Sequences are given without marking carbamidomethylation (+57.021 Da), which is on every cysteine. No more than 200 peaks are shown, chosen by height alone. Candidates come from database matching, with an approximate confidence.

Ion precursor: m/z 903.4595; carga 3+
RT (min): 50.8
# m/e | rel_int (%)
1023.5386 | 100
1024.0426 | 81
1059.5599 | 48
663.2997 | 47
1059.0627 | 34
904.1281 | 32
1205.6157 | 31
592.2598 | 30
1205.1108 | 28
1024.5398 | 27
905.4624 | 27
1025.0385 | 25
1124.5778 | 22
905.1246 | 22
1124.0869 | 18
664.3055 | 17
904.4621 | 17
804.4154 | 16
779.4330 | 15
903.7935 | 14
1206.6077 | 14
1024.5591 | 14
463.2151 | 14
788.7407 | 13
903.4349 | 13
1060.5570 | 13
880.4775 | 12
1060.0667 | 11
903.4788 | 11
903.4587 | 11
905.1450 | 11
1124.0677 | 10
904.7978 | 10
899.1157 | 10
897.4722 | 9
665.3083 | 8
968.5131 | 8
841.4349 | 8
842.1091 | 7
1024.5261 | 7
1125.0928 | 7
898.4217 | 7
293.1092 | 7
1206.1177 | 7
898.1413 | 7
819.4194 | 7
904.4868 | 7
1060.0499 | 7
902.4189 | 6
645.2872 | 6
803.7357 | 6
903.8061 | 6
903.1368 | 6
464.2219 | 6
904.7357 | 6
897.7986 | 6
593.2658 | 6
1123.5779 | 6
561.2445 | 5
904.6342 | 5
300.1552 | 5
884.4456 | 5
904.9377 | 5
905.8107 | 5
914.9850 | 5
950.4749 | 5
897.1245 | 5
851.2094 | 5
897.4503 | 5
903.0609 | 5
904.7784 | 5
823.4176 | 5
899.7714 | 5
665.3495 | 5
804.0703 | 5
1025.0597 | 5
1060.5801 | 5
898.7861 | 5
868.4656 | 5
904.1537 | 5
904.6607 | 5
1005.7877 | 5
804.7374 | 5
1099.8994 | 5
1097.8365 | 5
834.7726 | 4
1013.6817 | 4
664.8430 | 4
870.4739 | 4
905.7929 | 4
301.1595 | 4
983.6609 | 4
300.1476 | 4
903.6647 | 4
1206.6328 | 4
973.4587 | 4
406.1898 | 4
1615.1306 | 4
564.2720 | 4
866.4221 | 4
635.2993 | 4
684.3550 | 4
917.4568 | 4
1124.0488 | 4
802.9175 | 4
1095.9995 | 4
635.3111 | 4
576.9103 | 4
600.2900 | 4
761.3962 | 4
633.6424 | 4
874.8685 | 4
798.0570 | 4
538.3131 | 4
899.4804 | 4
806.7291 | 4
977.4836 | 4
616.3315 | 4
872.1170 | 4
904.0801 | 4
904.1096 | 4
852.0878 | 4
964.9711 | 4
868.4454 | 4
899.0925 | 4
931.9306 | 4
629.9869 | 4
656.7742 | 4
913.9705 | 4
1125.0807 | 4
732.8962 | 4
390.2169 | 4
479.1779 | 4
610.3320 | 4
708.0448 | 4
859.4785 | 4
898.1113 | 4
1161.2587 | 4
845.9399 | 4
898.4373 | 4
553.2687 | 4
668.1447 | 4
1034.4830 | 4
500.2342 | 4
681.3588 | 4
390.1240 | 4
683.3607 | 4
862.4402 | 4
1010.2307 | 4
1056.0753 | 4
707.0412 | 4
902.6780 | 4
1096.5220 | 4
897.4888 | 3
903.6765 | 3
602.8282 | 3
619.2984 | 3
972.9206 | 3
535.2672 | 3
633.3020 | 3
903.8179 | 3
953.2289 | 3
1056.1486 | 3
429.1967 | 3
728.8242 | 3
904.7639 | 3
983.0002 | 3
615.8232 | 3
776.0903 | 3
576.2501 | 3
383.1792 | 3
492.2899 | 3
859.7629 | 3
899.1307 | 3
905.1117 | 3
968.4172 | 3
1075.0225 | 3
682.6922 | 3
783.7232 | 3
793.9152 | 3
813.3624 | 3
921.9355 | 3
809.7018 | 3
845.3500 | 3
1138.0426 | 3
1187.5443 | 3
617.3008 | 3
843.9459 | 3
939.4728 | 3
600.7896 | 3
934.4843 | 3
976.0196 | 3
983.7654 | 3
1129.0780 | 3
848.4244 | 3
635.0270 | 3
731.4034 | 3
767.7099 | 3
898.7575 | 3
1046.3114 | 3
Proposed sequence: DAIYEAPNVVQPIVSHEDMPVTGVK
Estimated confidence: 0.90
Chemical formula: C120H190N30O39S | Monoisotopic mass: 2707.3527 Da | Explained intensity: 37% | Backbone bonds with an ion: 7 of 24 | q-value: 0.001 | Source protein: Myo-inositol-1-phosphate synthase GAPDH-like domain-containing protein (NEF87_002820, A0ABY6HSZ8) | Residues: 99-123 | Organism: Candidatus Lokiarchaeum | Observed mass: 2707.357 Da | Order taken from the database: D1-A2, P7-V9, V10-V14, S15-K25
Identified fragments:
600.2900	y11^2
868.4656	y16^2
1023.5386	y19^2 +PNV
1059.0627	y20^2 +A
1123.5779	y21^2 +E
1205.1108	y22^2 +Y
841.4349	y23^3 +I
300.1552	b3 +DAI
463.2151	b4 +Y
592.2598	b5 +E
663.2997	b6 +A
973.4587	b9 +PNV
645.2872	b6-H2O
635.2993	a6
903.4587	precursor^3
464.2219	b4 M+1
593.2658	b5 M+1
600.7896	y11^2 M+1
664.3055	b6 M+1
665.3083	b6 M+2
1024.0426	y19^2 M+1
1024.5398	y19^2 M+2
1025.0385	y19^2 M+3
1059.5599	y20^2 M+1
1060.0667	y20^2 M+2
1205.6157	y22^2 M+1
1206.1177	y22^2 M+2

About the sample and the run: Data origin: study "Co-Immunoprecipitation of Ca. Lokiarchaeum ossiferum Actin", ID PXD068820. Sample organism: Candidatus Lokiarchaeum ossiferum. Sample conditions: material: formaldehyde-crosslinked cell lysate; treatment: IgG beads (control); extract: immunoprecipitation, on-bead digest. The enzyme used for digestion was trypsin. Acquired on timsTOF HT.